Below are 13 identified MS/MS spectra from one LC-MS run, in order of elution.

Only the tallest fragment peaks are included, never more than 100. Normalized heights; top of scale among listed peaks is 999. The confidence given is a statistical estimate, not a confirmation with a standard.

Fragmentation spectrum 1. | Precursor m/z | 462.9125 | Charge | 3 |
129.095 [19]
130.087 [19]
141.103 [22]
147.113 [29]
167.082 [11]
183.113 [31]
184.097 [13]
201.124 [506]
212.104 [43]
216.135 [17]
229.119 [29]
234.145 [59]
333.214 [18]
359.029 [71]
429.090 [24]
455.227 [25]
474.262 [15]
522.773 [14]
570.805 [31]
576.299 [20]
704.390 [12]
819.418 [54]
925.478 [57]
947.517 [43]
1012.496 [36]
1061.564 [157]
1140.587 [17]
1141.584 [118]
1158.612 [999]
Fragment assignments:
y1-NH3	130.087
y1	147.113
a2	201.124
internal PN	212.104
y2-H2O	216.135
b2	229.119
y2	234.145
y3	333.214
internal PNKD	455.227
y8++	474.262
y9-NH3++	522.773
y10-H2O++	570.805
y5	576.299
y6	704.390
y7	819.418
b8	925.478
y8	947.517
y9	1061.564
y10-NH3	1141.584
y10	1158.612
Ranking:
1. DLPNKDKNEVSK [almost certain]
Calculated monoisotopic mass: 1385.7151 Da; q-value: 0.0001; Protein match: Uncharacterized protein (PF3D7_1136200, Q8II02); Residues whose order the peaks leave open: D1-L2

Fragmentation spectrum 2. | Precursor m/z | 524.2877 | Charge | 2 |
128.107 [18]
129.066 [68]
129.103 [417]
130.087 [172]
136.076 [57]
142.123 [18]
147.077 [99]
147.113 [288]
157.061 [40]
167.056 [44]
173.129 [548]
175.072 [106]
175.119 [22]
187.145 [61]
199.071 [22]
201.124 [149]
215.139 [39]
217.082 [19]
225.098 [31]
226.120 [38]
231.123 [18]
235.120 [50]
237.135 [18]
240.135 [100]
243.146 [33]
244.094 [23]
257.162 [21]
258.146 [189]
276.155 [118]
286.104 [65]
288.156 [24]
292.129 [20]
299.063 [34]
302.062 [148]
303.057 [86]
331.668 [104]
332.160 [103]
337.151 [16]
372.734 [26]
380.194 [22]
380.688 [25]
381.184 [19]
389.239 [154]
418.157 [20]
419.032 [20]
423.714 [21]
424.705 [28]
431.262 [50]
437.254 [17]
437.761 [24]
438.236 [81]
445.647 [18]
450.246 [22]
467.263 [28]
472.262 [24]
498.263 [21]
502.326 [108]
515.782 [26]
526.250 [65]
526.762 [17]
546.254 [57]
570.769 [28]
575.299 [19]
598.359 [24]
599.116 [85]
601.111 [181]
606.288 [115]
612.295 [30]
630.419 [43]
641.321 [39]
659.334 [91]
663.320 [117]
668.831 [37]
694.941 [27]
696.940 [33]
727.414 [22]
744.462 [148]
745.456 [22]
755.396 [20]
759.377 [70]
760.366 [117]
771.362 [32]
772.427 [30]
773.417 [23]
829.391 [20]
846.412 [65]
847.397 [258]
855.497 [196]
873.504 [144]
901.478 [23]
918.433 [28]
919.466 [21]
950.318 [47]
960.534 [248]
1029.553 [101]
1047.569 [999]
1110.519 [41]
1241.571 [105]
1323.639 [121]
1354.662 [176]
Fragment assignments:
y1-H2O	129.103
y1-NH3	130.087
a2	147.077
y1	147.113
b2-H2O	157.061
b2	175.072
y2-H2O	258.146
y2	276.155
b3-H2O	286.104
y6++	372.734
y3	389.239
b4	418.157
y7++	437.254
y8-NH3++	472.262
y4	502.326
precursor-NH3++	515.782
b5	546.254
y5	630.419
b6-H2O	641.321
b6	659.334
y6	744.462
b7-NH3	755.396
b7	772.427
y7-H2O	855.497
y7	873.504
y8	960.534
precursor	1047.569
Ranking:
1. SSENKILEK [almost certain]
Calculated monoisotopic mass: 1046.5608 Da; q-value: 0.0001; Protein match: Merozoite surface protein 1 (MSP1, Q8I0U8); Residues whose order the peaks leave open: none
Probably co-isolated: SISPHSYQK [z=2] - b2 201.124, b3 288.156, y3 438.236, y6 759.377, y7 846.412

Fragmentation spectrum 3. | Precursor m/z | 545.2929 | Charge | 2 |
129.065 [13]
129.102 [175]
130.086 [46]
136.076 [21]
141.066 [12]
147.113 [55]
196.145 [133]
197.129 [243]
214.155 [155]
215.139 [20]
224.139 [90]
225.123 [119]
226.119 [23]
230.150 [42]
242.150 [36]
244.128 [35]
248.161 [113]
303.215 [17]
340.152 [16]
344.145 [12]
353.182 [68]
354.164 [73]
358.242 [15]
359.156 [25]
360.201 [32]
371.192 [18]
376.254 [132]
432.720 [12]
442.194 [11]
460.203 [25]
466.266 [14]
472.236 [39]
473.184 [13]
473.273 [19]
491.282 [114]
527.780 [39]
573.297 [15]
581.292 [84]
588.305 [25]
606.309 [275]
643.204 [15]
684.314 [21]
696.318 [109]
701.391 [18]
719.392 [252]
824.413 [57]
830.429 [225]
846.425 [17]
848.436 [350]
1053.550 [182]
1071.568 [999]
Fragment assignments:
y1-H2O	129.102
y1-NH3	130.086
y1	147.113
a2	214.155
b2-H2O	224.139
b2-NH3	225.123
y2-H2O	230.150
b2	242.150
internal DK	244.128
y2	248.161
internal IDD	344.145
b3-H2O	353.182
b3-NH3	354.164
y3-H2O	358.242
internal DDK	359.156
y6++	360.201
b3	371.192
y3	376.254
internal DDKT	460.203
b4-H2O	466.266
b8++	472.236
y4-H2O	473.273
y4	491.282
b5-H2O	581.292
y5	606.309
b6-H2O	696.318
y6	719.392
b7-H2O	824.413
y7-H2O	830.429
y7	848.436
Ranking:
1. QLEIDDKTK [almost certain]
Calculated monoisotopic mass: 1088.5714 Da; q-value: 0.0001; Protein match: Signal peptide peptidase (PF3D7_1457000, Q8IKQ9); Residues whose order the peaks leave open: Q1-L2

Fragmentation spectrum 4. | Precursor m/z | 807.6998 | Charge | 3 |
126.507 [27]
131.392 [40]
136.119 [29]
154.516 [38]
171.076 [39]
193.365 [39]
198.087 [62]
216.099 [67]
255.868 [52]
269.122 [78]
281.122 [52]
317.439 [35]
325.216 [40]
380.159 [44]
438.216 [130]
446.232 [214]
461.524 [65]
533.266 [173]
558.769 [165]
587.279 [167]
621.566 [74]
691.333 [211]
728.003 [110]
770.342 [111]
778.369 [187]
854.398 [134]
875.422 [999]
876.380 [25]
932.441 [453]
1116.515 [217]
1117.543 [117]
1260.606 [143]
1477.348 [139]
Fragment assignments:
b3-H2O	198.087
b3	216.099
b4-H2O	269.122
y9++	438.216
y4	446.232
y5	533.266
y12++	558.769
y13++	587.279
y7	691.333
b10-H2O	770.342
y8	778.369
y9	875.422
y10	932.441
y12	1116.515
y14	1260.606
Ranking:
1. GASAQSGASAQSGTSGPSGPSGTSPSSR [highly likely]
Calculated monoisotopic mass: 2420.0800 Da; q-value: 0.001; Protein match: Merozoite surface protein 1 (MSP1, Q8I0U8); Residues whose order the peaks leave open: G1-S3, A4-T14, P17-S18, G22-T23, P25-R28

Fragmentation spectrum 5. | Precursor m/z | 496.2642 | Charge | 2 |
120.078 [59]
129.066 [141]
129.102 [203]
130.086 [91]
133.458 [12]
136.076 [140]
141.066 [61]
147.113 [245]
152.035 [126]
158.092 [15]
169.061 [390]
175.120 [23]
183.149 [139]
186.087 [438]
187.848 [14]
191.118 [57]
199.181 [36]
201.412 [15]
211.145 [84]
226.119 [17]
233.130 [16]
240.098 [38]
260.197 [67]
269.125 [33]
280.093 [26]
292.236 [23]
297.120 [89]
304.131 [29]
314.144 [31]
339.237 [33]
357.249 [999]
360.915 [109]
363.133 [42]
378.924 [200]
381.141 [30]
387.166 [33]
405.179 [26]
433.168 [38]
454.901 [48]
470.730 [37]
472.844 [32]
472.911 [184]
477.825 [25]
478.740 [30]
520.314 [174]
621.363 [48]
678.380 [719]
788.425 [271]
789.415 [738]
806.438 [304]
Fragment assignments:
y1-H2O	129.102
y1-NH3	130.086
imm Y	136.076
y1	147.113
a2	158.092
b2-NH3	169.061
internal PI-CO	183.149
b2	186.087
internal PI	211.145
y2	260.197
b3-NH3	297.120
b3	314.144
y3-H2O	339.237
y3	357.249
y4	520.314
y5	621.363
y6	678.380
y7-H2O	788.425
y7-NH3	789.415
y7	806.438
Ranking:
1. GQQGTYPIK [almost certain]
Calculated monoisotopic mass: 990.5134 Da; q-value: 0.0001; Protein match: Protein transport protein SEC61 subunit alpha (PF3D7_1346100, Q8IDN6); Residues whose order the peaks leave open: G1-Q2

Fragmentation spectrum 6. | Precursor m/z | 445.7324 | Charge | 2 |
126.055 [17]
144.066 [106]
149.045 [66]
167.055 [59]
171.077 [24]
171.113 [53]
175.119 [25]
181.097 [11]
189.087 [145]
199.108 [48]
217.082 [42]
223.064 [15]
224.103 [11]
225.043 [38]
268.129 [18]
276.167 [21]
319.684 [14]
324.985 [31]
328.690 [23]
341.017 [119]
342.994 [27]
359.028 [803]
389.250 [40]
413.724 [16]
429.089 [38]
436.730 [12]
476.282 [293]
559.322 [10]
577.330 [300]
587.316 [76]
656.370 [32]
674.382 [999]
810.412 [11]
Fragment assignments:
internal TP-CO	171.113
y1	175.119
internal TP-H2O	181.097
a2	189.087
internal TP	199.108
b2	217.082
y2	276.167
y6-H2O++	328.690
y3	389.250
precursor-H2O++	436.730
y4	476.282
y5-H2O	559.322
y5	577.330
y6-H2O	656.370
y6	674.382
Ranking:
1. DTPTSLTR [almost certain]
Calculated monoisotopic mass: 889.4505 Da; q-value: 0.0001; Protein match: Protein transport protein SEC61 subunit alpha (PF3D7_1346100, Q8IDN6); Residues whose order the peaks leave open: D1-T2

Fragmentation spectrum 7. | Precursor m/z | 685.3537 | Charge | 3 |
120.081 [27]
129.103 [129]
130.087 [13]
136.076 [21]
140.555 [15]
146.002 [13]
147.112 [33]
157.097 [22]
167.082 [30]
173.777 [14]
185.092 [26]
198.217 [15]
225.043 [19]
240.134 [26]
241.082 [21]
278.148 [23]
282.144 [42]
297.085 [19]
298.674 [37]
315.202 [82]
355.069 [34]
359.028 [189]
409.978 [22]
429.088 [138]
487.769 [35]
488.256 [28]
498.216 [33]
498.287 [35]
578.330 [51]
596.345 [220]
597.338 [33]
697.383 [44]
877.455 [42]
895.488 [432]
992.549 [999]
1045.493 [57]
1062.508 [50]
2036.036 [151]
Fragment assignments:
imm F	120.081
y1-H2O	129.103
y1-NH3	130.087
y1	147.112
b3-H2O++	185.092
b2-H2O	241.082
internal SPP	282.144
y6++	298.674
y3	315.202
y10-H2O++	487.769
y10-NH3++	488.256
b4-H2O	498.216
y6-H2O	578.330
y6	596.345
y7	697.383
y9	895.488
y10	992.549
b9-NH3	1045.493
b9	1062.508
Ranking:
1. EEKEKFPSSPPTTPPSPAK [highly likely]
Calculated monoisotopic mass: 2053.0368 Da; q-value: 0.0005; Protein match: Merozoite surface protein 1 (MSP1, Q8I0U8); Residues whose order the peaks leave open: E1-S9, P11-T12, P14-S16, P17-A18

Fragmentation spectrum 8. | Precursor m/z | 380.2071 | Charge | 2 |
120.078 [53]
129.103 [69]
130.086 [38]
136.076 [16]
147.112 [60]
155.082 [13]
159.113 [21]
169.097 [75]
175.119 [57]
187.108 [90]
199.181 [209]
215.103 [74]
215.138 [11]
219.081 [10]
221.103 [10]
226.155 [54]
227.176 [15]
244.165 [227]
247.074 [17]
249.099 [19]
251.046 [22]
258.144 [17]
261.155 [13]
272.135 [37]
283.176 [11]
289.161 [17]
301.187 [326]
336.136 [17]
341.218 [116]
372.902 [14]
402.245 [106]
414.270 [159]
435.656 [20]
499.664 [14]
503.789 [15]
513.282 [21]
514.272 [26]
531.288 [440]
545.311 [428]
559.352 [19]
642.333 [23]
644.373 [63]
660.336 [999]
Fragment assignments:
y1-H2O	129.103
y1-NH3	130.086
y1	147.112
internal GP	155.082
a2	187.108
b2	215.103
internal DM-CO	219.081
y2-H2O	226.155
y2	244.165
internal DM	247.074
y3-H2O	283.176
y3	301.187
y4	414.270
y5	545.311
y6-H2O	642.333
y6	660.336
Ranking:
1. VDMLGPK [almost certain]
Calculated monoisotopic mass: 758.3997 Da; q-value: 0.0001; Protein match: Serine-repeat antigen protein 6 (SERA6, Q9TY96); Residues whose order the peaks leave open: none

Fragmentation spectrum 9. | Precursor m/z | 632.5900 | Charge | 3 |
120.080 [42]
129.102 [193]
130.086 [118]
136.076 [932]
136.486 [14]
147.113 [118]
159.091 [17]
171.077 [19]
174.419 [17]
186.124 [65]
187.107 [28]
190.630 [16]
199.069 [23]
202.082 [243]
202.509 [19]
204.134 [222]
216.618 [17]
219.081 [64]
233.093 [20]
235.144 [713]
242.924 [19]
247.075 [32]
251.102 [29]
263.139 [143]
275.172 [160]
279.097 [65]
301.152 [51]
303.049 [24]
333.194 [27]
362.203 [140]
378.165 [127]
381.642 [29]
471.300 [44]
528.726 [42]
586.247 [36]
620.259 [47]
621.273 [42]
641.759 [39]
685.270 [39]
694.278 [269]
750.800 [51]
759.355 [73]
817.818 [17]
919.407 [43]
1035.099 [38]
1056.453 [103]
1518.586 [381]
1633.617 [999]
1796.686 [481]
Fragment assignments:
imm F	120.080
y1-H2O	129.102
y1-NH3	130.086
imm Y	136.076
y1	147.113
y2-H2O	186.124
y2-NH3	187.107
y2	204.134
internal MS	219.081
internal SY-H2O	233.093
a2	235.144
internal DM	247.075
internal SY	251.102
b2	263.139
y3	275.172
internal YD	279.097
y4	362.203
b3	378.165
y9++	528.726
y10++	586.247
y11-H2O++	641.759
y12-H2O++	685.270
y12++	694.278
y13-H2O++	750.800
y7	759.355
y8	919.407
y9	1056.453
y13	1518.586
y14	1633.617
y15	1796.686
Ranking:
1. VYDMSEDHC(cam)SYFSAGK [almost certain]
Calculated monoisotopic mass: 1894.7502 Da; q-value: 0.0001; Protein match: P-type Ca(2+) transporter (PF3D7_0106300, Q76NN8); Residues whose order the peaks leave open: S5-E6, S10-F12

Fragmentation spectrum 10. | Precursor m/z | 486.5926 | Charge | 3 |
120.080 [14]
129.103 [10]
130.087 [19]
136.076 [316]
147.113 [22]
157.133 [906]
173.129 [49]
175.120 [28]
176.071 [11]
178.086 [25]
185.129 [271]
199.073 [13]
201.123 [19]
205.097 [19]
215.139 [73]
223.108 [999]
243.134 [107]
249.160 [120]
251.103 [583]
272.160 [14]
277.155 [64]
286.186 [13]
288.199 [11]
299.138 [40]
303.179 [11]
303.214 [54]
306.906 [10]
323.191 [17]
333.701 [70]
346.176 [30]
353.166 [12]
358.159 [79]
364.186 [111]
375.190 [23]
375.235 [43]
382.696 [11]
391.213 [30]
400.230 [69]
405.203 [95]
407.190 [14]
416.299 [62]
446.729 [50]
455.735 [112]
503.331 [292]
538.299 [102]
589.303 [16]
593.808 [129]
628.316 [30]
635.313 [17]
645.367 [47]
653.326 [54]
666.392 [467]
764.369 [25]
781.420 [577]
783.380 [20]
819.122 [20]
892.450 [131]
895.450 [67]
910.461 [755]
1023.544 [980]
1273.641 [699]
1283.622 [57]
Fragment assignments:
y1-H2O	129.103
y1-NH3	130.087
imm Y	136.076
y1	147.113
a2	157.133
internal LS-CO	173.129
b2	185.129
internal LS	201.123
internal LE-CO	215.139
internal SY-CO	223.108
internal LE	243.134
internal YL-CO	249.160
internal SY	251.103
b3	272.160
internal YL	277.155
y2-NH3	286.186
y2	303.214
y5++	333.701
internal LSY-H2O	346.176
internal LED	358.159
internal LSY	364.186
y6-NH3++	382.696
y6++	391.213
y3	416.299
y7-H2O++	446.729
y7++	455.735
y4	503.331
y9++	593.808
y10-H2O++	628.316
y5	666.392
y6	781.420
y7-H2O	892.450
y7	910.461
y8	1023.544
y10	1273.641
Ranking:
1. ALSYLEDYSLRK [almost certain]
Calculated monoisotopic mass: 1456.7562 Da; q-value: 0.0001; Protein match: Merozoite surface protein 1 (MSP1, Q8I0U8); Residues whose order the peaks leave open: A1-L2

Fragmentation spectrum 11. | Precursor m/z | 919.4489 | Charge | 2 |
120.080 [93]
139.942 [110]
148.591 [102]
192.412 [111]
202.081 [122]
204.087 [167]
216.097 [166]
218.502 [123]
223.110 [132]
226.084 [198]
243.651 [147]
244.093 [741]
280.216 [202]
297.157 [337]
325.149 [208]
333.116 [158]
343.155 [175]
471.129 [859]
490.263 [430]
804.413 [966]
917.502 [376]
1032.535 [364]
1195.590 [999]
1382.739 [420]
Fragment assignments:
internal NS	202.081
a2	216.097
b2-H2O	226.084
b2	244.093
b3-H2O	325.149
b3	343.155
y4	490.263
y7	804.413
y8	917.502
y9	1032.535
y10	1195.590
Ranking:
1. ENVNSVYDISNINTQK [highly likely]
Calculated monoisotopic mass: 1836.8854 Da; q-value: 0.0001; Protein match: Alpha/beta hydrolase, putative (PF3D7_0403800, Q8I1Z1); Residues whose order the peaks leave open: E1-N2, N4-V6, S10-I12, N13-K16

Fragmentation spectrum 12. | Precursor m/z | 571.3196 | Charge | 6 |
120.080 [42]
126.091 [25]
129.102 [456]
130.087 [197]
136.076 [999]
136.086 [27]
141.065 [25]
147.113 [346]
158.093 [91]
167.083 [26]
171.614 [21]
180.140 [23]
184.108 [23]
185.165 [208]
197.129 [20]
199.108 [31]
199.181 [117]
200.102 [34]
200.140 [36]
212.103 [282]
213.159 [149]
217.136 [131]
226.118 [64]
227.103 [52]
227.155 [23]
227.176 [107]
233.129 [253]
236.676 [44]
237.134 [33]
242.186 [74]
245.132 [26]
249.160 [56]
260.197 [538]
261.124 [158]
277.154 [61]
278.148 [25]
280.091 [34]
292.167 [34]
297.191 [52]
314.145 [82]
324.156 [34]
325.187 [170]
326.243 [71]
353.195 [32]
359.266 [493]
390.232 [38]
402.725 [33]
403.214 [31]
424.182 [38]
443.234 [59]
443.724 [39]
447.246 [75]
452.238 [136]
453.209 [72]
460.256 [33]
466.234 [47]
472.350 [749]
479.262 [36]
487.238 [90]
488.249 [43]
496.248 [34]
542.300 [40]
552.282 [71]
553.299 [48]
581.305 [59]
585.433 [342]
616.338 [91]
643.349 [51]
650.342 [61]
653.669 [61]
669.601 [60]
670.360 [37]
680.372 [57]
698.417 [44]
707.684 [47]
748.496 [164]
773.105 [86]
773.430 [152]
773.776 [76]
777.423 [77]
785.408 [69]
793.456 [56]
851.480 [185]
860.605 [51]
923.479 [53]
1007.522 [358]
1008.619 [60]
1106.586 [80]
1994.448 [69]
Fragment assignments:
y1-H2O	129.102
y1-NH3	130.087
imm Y	136.076
y1	147.113
a2	158.093
internal PN-CO	184.108
internal IV-CO	185.165
internal VP	197.129
internal PE-CO	199.108
internal LI-CO	199.181
internal AQ	200.102
internal PN	212.103
internal IV	213.159
internal PQ	226.118
internal PE	227.103
internal LI	227.176
internal PY-CO	233.129
y4++	236.676
internal HV	237.134
y2-H2O	242.186
internal IY-CO	249.160
y2	260.197
internal PY	261.124
internal IY	277.154
internal YK	292.167
b3	314.145
internal PEP	324.156
internal PNI	325.187
internal LIV	326.243
y3	359.266
internal DSIH	453.209
y4	472.350
internal PNIY	488.249
internal YYLI	553.299
y5	585.433
b12-H2O++	650.342
b6	670.360
y6	748.496
y19+++	773.105
y14++	851.480
b9	1007.522
y8	1008.619
b10	1106.586
Ranking:
1. NAQLKDSIHVPNIYKPQNKPEPYYLIVLK [highly likely]
Calculated monoisotopic mass: 3421.8762 Da; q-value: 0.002; Protein match: Merozoite surface protein 1 (MSP1, Q8I0U8); Residues whose order the peaks leave open: N1-Q3, L4-D6, S7-H9, P11-K15, P16-E21, P22-Y23

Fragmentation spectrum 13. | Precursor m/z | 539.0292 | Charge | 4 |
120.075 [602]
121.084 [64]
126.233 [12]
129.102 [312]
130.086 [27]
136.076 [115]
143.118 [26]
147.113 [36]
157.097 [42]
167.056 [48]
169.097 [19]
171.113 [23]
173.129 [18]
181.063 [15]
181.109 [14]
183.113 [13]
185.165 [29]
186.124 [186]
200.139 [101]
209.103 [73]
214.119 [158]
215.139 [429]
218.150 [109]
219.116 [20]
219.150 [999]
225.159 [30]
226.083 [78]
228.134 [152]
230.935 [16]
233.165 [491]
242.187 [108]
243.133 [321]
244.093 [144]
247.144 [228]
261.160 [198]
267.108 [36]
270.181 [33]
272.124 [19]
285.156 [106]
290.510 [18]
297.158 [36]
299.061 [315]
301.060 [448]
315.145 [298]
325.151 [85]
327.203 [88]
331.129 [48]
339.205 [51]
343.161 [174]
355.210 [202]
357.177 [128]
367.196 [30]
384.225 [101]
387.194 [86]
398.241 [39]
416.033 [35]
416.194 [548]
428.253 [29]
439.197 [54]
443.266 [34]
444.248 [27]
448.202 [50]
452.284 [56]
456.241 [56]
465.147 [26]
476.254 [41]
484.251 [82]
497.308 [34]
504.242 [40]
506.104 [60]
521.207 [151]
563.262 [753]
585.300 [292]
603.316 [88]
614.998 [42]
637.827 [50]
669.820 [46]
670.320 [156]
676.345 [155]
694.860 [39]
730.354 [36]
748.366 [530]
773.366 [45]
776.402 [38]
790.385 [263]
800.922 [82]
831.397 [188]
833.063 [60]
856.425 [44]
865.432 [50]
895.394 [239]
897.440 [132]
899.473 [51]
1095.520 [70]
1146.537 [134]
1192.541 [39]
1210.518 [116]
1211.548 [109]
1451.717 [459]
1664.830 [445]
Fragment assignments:
y1-H2O	129.102
y1-NH3	130.086
imm Y	136.076
y1	147.113
y2-H2O	200.139
y2	218.150
a2	219.150
b2	247.144
internal ENV-H2O	325.151
internal NVI	327.203
internal ENV	343.161
y3	355.210
internal LEN	357.177
y7-H2O++	439.197
internal IKDS	444.248
y7++	448.202
y4	484.251
internal FLEN	504.242
y5	585.300
b5	603.316
y11-CH4SO++	637.827
y11++	669.820
b12-NH3++	694.860
y6-H2O	730.354
y6	748.366
b13-NH3++	776.402
y7-CH4SO	831.397
y7	895.394
y15++	897.440
y9	1095.520
y10-CH4SO	1146.537
y10-H2O	1192.541
y12	1451.717
y14	1664.830
Ranking:
1. VFLENVIKDSIM(ox)YTEHAK [almost certain]
Calculated monoisotopic mass: 2152.0874 Da; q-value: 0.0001; Protein match: Histone H4 (PF3D7_1105000, Q8IIV2); Residues whose order the peaks leave open: V1-F2, K8-D9, S10-I11

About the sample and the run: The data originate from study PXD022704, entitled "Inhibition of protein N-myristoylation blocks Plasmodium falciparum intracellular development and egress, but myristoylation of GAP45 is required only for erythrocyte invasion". Sample species: Plasmodium falciparum 3D7. The study tests how inhibiting N-myristoyltransferase with IMP-1002 during schizogony affects protein myristoylation in synchronized blood-stage Plasmodium falciparum. Parasites were metabolically labelled with the myristic acid analogue YnMyr for 11 hours (34 to 45 hours post-invasion) in the presence of IMP-1002 or DMSO. Labelled proteins were click-tagged, enriched on neutravidin and quantified label-free, with 3 biological replicates each injected 3 times. Conditions of this sample: strain: 3D7; material: schizont-stage parasites (saponin-lysed infected erythrocytes); treatment: vehicle (DMSO); time: 11 hours labelling, 34 to 45 hours post-invasion; medium: RPMI 1640 with Albumax II; extract: YnMyr-labelled proteins, neutravidin enriched. Proteins were digested with trypsin. Acquisition instrument: Q Exactive.